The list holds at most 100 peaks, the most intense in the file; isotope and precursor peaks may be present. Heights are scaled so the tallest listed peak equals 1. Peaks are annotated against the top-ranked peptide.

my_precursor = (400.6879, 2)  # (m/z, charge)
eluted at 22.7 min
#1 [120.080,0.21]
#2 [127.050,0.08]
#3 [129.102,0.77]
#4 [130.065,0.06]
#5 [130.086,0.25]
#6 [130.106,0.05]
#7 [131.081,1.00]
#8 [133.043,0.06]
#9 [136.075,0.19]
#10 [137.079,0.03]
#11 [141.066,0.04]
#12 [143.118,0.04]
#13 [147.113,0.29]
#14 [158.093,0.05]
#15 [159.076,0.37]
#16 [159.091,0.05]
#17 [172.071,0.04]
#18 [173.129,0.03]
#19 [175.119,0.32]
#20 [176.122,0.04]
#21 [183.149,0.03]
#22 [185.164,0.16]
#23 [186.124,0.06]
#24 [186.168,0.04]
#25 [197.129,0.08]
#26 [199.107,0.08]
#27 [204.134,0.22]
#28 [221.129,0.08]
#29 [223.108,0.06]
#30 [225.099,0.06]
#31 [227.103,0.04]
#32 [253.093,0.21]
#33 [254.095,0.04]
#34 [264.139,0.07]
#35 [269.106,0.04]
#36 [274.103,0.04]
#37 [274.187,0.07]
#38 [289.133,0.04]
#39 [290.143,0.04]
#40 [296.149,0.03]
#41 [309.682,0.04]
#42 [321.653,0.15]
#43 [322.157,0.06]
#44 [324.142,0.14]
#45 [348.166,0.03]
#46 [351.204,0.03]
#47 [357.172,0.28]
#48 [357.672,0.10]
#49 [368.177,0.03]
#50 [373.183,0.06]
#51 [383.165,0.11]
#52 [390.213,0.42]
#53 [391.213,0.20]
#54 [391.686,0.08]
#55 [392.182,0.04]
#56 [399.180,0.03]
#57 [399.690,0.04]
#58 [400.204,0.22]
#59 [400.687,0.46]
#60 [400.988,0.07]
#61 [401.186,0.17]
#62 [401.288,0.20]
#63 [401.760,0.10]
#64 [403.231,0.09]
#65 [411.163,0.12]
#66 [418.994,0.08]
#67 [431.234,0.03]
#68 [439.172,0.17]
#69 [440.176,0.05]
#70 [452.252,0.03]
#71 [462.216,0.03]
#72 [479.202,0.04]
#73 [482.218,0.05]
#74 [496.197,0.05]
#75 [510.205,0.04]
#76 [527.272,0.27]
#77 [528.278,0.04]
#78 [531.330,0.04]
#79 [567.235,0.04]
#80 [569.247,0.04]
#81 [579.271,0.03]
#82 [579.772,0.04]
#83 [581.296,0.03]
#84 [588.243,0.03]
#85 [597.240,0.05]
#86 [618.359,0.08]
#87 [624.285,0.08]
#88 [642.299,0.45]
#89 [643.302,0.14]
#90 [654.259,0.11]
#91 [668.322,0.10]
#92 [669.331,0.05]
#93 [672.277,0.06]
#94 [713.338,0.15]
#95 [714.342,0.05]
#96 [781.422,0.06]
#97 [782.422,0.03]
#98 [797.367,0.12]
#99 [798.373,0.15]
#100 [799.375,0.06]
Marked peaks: 147.113 = y1, 204.134 = y2, 390.213 = y3, 527.272 = y4, 264.139 = y4^2+, 642.299 = y5, 321.653 = y5^2+, 713.338 = y6, 357.172 = y6^2+, 159.076 = b2, 274.103 = b3, 411.163 = b4, 597.240 = b5, 654.259 = b6, 129.102 = y1-H2O, 130.086 = y1-NH3, 186.124 = y2-H2O, 373.183 = y3-NH3, 624.285 = y5-H2O, 348.166 = y6-H2O^2+, 141.066 = b2-H2O, 131.081 = a2, 383.165 = a4, 569.247 = a5, 391.686 = precursor-H2O^2+, 400.687 = precursor^2+, 225.099 = int. DH-CO, 253.093 = int. DH, 296.149 = int. HW-CO, 324.142 = int. HW, 439.172 = int. DHW, 510.205 = int. ADHW, 159.091 = imm W, 130.106 = y1-H2O iso1, 254.095 = int. DH iso1, 322.157 = y5^2+ iso1, 357.672 = y6^2+ iso1, 391.213 = y3 iso1, 401.186 = precursor^2+ iso1, 440.176 = int. DHW iso1, 528.278 = y4 iso1, 643.302 = y5 iso1, 714.342 = y6 iso1
Likeliest peptide: SADHWGK
Estimated confidence: secure
Runners-up: none
Modified residues: none | Precursor error: -0.1 ppm

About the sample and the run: Sample from Dicentrarchus labrax. Sample conditions: material: blood serum. Protein digestion was performed with trypsin. Mass spectrometer: Orbitrap Exploris 480.